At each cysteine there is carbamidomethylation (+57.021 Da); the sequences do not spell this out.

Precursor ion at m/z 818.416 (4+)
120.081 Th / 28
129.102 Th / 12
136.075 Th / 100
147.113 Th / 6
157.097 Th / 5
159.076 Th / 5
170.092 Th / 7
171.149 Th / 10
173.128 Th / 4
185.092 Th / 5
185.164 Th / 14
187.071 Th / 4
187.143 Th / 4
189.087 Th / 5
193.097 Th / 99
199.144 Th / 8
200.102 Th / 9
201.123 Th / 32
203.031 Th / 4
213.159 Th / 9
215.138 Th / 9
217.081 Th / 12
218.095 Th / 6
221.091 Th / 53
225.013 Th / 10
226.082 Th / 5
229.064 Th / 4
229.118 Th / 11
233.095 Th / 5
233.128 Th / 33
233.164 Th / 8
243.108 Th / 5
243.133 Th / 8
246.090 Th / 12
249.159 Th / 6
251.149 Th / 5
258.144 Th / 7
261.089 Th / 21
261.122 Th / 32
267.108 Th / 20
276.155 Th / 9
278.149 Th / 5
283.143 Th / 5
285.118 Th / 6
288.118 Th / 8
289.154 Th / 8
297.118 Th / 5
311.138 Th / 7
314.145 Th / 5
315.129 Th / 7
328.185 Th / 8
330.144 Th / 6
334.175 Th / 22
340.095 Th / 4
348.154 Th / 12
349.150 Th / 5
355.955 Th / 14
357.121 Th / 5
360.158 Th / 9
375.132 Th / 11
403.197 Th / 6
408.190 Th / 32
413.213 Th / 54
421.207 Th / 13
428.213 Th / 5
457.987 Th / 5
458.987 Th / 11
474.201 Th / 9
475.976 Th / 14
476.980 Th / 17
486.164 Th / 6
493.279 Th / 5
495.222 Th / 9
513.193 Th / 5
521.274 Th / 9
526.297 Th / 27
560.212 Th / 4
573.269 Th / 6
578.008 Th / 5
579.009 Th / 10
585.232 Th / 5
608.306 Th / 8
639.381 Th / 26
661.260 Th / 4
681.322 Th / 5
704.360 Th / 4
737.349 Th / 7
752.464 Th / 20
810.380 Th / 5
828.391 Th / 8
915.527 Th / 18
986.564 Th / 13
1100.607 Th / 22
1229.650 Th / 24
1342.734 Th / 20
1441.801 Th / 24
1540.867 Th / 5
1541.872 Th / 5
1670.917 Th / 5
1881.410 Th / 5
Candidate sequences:
  GYLSPYFITDAQNMEVVLENAYILIHEK (very strong)
Modified residues: none
Molecular formula: C151H228N34O45S
Theoretical neutral mass: 3269.6319 Da
Intensity explained: 84%
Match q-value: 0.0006
Neutral mass: 3269.635 Da
Annotation:
immonium F 120.081
y1-H2O 129.102
immonium Y 136.075
y1 147.113
internal SP-CO 157.097
internal DA-CO 159.076
internal VV-CO 171.149
internal LS-CO 173.128
internal SP 185.092
internal VL-CO 185.164
internal DA 187.071
internal IT-CO 187.143
internal TD-CO 189.087
a2 193.097
internal VV 199.144
internal AQ 200.102
internal LS 201.123
internal VL 213.159
internal IT 215.138
internal TD 217.081
internal NM-CO 218.095
b2 221.091
internal EV 229.118
internal ME-CO 233.095
internal PY-CO 233.128
internal QN 243.108
internal LE 243.133
internal NM 246.090
internal IH 251.149
y2-H2O 258.144
internal ME 261.089
internal PY 261.122
internal HE 267.108
y2 276.155
internal YF-CO 283.143
internal TDA 288.118
internal YF 311.138
internal AQN 314.145
internal DAQ 315.129
internal EVV 328.185
internal SPY-H2O 330.144
b3 334.175
internal SPY 348.154
internal NAY 349.150
internal NME-H2O 357.121
internal MEV 360.158
internal NME 375.132
b4-H2O 403.197
internal PYF 408.190
y3 413.213
b4 421.207
internal LENA 428.213
internal NMEV 474.201
internal LIHE 493.279
internal SPYF 495.222
internal PYFI 521.274
y4 526.297
y5 639.381
b6 681.322
internal PYFITD 737.349
y6 752.464
b7-H2O 810.380
b7 828.391
y7 915.527
y8 986.564
y9 1100.607
y10 1229.650
y11 1342.734
y12 1441.801
y13 1540.867
y13 isotope 1541.872

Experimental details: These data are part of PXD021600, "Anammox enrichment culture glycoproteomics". Species listed for the study: Candidatus Kuenenia stuttgartensis and Candidatus Brocadia sapporoensis. Conditions of this sample: material: enrichment culture biomass. Digest: trypsin. Mass spectrometer Q Exactive, fragmentation HCD.